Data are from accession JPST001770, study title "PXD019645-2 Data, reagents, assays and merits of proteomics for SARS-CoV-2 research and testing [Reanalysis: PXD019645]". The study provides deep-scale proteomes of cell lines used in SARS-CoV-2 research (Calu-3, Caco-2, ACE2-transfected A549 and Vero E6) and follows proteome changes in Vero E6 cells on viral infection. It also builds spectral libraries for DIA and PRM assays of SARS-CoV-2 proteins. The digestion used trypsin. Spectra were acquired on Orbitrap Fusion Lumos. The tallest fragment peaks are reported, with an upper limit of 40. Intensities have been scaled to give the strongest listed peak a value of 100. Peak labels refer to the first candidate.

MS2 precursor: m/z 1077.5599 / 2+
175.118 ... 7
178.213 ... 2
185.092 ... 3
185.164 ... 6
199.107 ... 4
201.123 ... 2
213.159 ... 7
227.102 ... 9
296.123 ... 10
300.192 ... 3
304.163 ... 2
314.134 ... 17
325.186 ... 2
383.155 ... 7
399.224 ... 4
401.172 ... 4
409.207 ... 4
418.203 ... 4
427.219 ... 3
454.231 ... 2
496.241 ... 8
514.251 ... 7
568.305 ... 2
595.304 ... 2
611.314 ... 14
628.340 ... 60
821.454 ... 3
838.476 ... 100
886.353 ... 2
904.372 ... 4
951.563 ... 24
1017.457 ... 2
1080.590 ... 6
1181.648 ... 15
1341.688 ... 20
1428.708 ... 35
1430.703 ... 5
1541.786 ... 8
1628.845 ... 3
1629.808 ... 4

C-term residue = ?
The residue is arginine (R).

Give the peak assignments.
y1 +R = 175.118; y2 +E = 304.163; y3 +N = 418.203; y5 +PL = 628.340; y7 +PI = 838.476; y8 +I = 951.563; y9 +E = 1080.590; y10 +T = 1181.648; y11 +C(cam) = 1341.688; y12 +S = 1428.708; y13 +L = 1541.786; y14 +S = 1628.845; b2 +VL = 213.159; b3 +S = 300.192; y3-NH3 = 401.172; y5-NH3 = 611.314; y7-NH3 = 821.454; b6-H2O = 595.304; a2 = 185.164; int SP = 185.092; int PE-CO = 199.107; int LS = 201.123; int PE = 227.102; int SPE-H2O = 296.123; int SPE = 314.134; int PLN = 325.186; int LSPE = 427.219; int PLNE = 454.231; int PESLS = 514.251

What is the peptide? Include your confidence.
1. VLSPESLSC(cam)TEIPIPLNER [firm, 99%]

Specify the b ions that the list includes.
b2 and b3.

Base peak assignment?
m/z 838.476 is identified as y7, representing the last 7 residues (PIPLNER), charge 1+.